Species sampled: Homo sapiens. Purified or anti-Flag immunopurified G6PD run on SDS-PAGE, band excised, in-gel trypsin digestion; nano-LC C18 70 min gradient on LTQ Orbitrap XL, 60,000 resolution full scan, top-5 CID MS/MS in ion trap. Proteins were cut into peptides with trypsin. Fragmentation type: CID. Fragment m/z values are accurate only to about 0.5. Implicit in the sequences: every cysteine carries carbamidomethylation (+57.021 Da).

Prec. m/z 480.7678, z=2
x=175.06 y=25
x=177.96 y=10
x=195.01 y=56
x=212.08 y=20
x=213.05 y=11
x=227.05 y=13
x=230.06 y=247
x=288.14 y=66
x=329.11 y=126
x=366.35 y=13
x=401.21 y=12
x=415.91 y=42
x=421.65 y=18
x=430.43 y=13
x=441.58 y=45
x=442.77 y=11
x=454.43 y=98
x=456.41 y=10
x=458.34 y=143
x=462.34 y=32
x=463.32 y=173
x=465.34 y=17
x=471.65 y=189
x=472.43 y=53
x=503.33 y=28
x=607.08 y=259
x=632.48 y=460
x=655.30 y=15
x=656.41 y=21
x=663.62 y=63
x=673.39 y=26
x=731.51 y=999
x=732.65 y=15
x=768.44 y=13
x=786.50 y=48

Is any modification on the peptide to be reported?
Modifications to report: none.

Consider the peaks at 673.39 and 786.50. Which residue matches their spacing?
The gap amounts to 113.11; the matching residue is leucine or isoleucine (L/I) at residue mass 113.08.

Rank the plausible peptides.
TQCLLGLR 95%

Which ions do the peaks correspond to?
m/z 175.06: y1
m/z 212.08: b2-18
m/z 230.06: b2
m/z 288.14: y2
m/z 458.34: y4
m/z 471.65: parent-18^2
m/z 503.33: b4
m/z 656.41: b6-17
m/z 673.39: b6
m/z 731.51: y6
m/z 732.65: y6 iso1
m/z 786.50: b7

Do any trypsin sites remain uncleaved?
The peptide contains none.

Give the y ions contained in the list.
y1, y2, y4 and y6.